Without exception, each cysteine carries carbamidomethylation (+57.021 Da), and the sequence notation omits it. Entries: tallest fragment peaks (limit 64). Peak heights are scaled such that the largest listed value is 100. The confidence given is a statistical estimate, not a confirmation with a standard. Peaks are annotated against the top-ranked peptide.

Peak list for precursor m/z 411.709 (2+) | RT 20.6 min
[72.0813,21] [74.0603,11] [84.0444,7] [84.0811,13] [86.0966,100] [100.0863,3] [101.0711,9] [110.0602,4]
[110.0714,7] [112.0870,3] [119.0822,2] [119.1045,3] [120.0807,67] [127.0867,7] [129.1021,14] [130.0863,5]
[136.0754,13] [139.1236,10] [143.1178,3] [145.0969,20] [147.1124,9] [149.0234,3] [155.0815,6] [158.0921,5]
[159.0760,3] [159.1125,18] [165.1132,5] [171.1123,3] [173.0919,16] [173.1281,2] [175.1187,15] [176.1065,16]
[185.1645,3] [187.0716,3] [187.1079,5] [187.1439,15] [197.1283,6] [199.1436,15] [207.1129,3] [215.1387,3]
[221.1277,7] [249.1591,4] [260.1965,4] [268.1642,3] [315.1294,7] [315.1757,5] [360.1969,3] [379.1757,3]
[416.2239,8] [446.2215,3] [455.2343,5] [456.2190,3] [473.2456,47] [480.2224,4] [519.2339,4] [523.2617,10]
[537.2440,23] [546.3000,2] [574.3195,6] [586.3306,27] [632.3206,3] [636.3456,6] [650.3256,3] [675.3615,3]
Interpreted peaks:
  175.1187 y1+
  379.1757 y3+
  480.2224 y4+
  537.2440 y5+
  650.3256 y6+
  173.0919 b2+
  158.0921 y1-NH3+
  315.1757 y3-CH4SO+
  416.2239 y4-CH4SO+
  473.2456 y5-CH4SO+
  519.2339 y5-H2O+
  586.3306 y6-CH4SO+
  632.3206 y6-H2O+
  155.0815 b2-H2O+
  268.1642 b3-H2O+
  145.0969 a2+
  74.0603 imm(T)
  86.0966 imm(L/I)
  112.0870 imm(R-NH3)
Peptide call: ATLGTGM(+15.99)R - 0.99
Monoisotopic mass: 821.4065 Da | Bonds covered: 5 of 7 | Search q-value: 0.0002 | Residues whose order the peaks leave open: A1-T2, G6-M7

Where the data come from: This sample is of Schistosoma mansoni origin. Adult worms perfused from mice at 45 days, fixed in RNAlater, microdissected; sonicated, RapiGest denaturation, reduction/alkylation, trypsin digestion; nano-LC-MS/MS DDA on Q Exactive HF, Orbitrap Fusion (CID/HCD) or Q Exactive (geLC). Conditions of this sample: material: male head; time: adult, 45 days after mouse infection; sex: male. The peptides come from proteins digested with trypsin.